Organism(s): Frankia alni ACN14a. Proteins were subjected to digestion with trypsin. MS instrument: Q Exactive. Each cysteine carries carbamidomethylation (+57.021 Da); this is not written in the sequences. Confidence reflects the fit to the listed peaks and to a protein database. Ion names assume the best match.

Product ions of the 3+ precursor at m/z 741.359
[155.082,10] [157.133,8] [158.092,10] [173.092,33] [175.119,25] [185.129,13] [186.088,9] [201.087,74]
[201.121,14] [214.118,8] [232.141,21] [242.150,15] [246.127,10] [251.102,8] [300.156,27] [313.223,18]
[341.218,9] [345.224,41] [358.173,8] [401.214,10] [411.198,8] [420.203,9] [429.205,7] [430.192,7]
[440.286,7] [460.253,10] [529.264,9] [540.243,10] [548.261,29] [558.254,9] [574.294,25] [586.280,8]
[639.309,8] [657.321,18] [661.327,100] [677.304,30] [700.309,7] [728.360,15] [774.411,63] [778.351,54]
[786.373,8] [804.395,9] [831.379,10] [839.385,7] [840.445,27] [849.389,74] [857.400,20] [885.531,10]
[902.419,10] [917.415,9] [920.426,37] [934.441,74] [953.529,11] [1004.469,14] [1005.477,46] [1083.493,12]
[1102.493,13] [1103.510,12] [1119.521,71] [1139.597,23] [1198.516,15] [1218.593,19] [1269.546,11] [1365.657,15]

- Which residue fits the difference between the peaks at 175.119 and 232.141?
  Peak-to-peak difference 57.022; matches glycine (G), residue mass 57.021.

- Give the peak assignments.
  158.092 (y1-NH3+), 173.092 (a2+), 175.119 (y1+), 186.088 (internal-NA), 201.087 (b2+), 214.118 (internal-VN), 232.141 (y2+), 300.156 (b3+), 345.224 (y3+), 430.192 (internal-LSND), 460.253 (y4+), 529.264 (b6+), 574.294 (y5+), 586.280 (b7+), 639.309 (b8-H2O+), 657.321 (b8+), 661.327 (y6+), 728.360 (b9+), 774.411 (y7+), 839.385 (b10-H2O+), 857.400 (b10+), 902.419 (y18-H2O++), 917.415 (y8-NH3+), 934.441 (y8+), 1004.469 (b11+), 1005.477 (y9+), 1102.493 (y10-NH3+), 1119.521 (y10+), 1218.593 (y11+), 1365.657 (y12+)

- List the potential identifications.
    AEVTGAGAAEFVNACLSNDLGR: high

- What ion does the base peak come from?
  The peak at m/z 661.327 is y6+: the last 6 residues (SNDLGR), charge 1+.

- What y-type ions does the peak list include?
  y1, y2, y3, y4, y5, y6, y7, y8, y9, y10, y11 and y12.

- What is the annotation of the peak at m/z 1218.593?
  It is y11+ at m/z 1218.593: the last 11 residues (VNACLSNDLGR), charge 1+.